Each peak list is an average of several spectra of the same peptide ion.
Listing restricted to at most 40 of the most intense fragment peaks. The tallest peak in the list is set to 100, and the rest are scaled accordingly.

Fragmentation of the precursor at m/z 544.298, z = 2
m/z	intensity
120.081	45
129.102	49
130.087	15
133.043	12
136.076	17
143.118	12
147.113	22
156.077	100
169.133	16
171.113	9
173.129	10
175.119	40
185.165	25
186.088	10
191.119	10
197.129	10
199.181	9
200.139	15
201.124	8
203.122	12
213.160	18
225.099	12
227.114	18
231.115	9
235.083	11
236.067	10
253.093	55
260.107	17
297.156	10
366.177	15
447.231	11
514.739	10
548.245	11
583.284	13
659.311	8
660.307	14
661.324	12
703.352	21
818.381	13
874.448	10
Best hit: KGQLLSSFAH
ID confidence: strong
PTMs: none
Molecular formula: C49H78N14O14
Calculated monoisotopic mass: 1086.5822 Da
Intensity explained: 26%
Protein match: Formate dehydrogenase, nitrate-inducible, major subunit (fdnG, P24183)
Residues: 716-725
Organism: Escherichia coli
Order taken from the database: K1-L4, S6-F8
What each peak is:
| m/z | ion |
|---|---|
| 120.081 | imm F |
| 156.077 | y1 |
| 227.114 | y2 |
| 297.156 | b3-NH3 |
| 548.245 | y5 |
| 661.324 | y6 |

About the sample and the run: The sample analysed here came from Escherichia coli. Ions fragmented via HCD.